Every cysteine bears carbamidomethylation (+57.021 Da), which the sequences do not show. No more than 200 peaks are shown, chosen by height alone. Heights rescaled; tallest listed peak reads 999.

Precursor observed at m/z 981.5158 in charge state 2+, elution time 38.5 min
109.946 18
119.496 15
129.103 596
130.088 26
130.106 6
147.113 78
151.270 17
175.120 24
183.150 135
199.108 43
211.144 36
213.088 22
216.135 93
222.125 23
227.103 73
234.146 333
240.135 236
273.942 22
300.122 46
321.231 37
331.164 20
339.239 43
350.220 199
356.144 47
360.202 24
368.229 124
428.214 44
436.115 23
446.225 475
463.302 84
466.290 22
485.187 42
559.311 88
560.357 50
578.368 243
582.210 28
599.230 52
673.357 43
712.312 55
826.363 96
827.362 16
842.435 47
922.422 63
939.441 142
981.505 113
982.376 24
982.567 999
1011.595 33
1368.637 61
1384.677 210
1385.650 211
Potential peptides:
  [Gln->pyro-Glu]-QKKPIPEEENLNLPDSK | 99%
PTMs: cyclisation to pyroglutamate on the N-terminus | Chemical formula: C86H140N22O30 | Intensity explained: 61% | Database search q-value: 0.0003 | Protein match: Flagellar filament outer layer protein FlaA (HMPREF9195_00015, A0AA87NS52) | Protein positions: 84-100 | Neutral mass: 1961.017 Da | Order taken from the database: Q1-K2, P4-I5, P6-L11, P14-D15
Peaks accounted for:
* 129.10 = y1-H2O
* 446.23 = y4
* 234.15 = y2
* 578.37 = b5
* 240.14 = b2
* 1384.68 = y12
* 350.22 = b3-H2O
* 183.15 = int(PI-CO)
* 368.23 = b3
* 216.14 = y2-H2O
* 559.31 = y5
* 147.11 = y1
* 227.10 = int(PE)
* 599.23 = int(PEEEN)
* 560.36 = b5-H2O
* 356.14 = int(PEE)
* 300.12 = int(PDS)
* 428.21 = y4-H2O
* 339.24 = int(KPI)
* 673.36 = y6
* 199.11 = int(PE-CO)
* 485.19 = int(PEEE)
* 211.14 = int(PI)
* 130.09 = y1-NH3
* 222.13 = b2-H2O
* 213.09 = int(PD)
* 331.16 = y3-H2O
* 130.11 = y1-H2O 13C

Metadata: Recorded for this sample: material: cell pellet. Protease used: trypsin. Source instrument: Q Exactive.